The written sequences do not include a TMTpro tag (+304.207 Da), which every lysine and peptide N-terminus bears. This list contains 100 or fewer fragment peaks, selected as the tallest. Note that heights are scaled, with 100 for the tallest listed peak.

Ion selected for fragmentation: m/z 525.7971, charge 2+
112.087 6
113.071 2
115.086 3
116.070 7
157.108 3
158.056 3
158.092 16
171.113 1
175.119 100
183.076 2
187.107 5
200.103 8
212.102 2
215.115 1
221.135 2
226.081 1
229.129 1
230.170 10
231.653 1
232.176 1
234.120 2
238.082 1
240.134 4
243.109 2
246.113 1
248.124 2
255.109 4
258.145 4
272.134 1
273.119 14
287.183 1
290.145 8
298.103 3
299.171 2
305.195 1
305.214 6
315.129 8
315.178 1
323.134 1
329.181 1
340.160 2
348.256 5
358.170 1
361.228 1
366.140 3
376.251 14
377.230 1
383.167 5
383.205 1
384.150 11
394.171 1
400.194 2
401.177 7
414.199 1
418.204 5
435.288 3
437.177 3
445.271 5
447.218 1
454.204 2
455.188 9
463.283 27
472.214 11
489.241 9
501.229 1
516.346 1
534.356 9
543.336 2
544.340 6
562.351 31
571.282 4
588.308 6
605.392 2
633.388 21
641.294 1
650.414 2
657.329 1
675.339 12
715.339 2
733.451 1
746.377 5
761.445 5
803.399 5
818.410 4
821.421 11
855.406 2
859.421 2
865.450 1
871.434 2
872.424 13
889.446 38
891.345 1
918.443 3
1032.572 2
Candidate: ASVAQDR
Probability: 99%
Lower-ranked matches: none
Modified residues: only the fixed ones
Formula: C37[13C]7H76N12[15N]2O15
Protein: Perilipin-4 (Plin4, O88492)
Protein positions: 1299-1305
Residues the ladder does not order: none
Fragment matches: 175.12 y_1, 562.35 b_3, 463.28 b_2, 633.39 b_4, 158.09 y_1-NH3, 376.25 b_1, 273.12 y_2-NH3, 675.34 y_6, 472.21 y_4-NH3, 534.36 a_3, 489.24 y_4, 200.10 int(AQ), 315.13 int(AQD), 290.15 y_2, 401.18 y_3-NH3, 544.34 b_3-H2O, 112.09 imm(R-NH3), 588.31 y_5, 305.21 tag ion, 761.45 b_5, 348.26 a_1, 187.11 int(SV), 418.20 y_3, 445.27 b_2-H2O, 258.15 int(SVA), 571.28 y_5-NH3, 240.13 int(SVA-H2O), 435.29 a_2, 157.11 y_1-H2O, 400.19 y_3-H2O, 605.39 a_4, 299.17 int(VAQ), 657.33 y_6-H2O, 272.13 y_2-H2O, 733.45 a_5, 414.20 int(VAQD), 171.11 int(VA)

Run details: Sampled organism(s): Mus musculus. Sample conditions: strain: C57BL/6J; genotype: wild type; mixed in run: ages 6, 15, 24 and 30 months. The peptides result from digestion with trypsin. The mass spectrometer was Orbitrap Fusion Lumos.